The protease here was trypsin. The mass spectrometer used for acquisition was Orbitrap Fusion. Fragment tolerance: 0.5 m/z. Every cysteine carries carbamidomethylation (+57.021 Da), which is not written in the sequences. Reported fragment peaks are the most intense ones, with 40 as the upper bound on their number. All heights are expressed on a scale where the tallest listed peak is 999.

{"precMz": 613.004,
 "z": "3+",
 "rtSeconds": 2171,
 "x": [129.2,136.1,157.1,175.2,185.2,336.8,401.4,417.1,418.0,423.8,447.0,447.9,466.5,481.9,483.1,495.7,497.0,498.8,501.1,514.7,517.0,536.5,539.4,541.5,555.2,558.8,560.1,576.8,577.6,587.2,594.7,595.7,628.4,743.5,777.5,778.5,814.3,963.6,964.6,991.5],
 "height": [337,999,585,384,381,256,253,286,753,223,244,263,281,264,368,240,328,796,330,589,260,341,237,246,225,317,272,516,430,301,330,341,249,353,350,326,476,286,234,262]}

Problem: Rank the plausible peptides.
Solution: AINKLNGYGYDNLILR, secure

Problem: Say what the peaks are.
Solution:
m/z 136.1: Imm-Y
m/z 157.1: a2+ or y1-H2O+
m/z 175.2: y1+
m/z 185.2: b2+
m/z 401.4: y3+
m/z 466.5: b9++
m/z 628.4: y5+
m/z 743.5: y6+
m/z 963.6: y8+

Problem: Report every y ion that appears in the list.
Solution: y1, y3, y5, y6 and y8.

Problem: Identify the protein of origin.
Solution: Eukaryotic translation initiation factor 3 subunit G (AT9943_LOCUS10712, A0A7G2EKT1), residues 515 to 530; it is shared, with other genes numbering 9.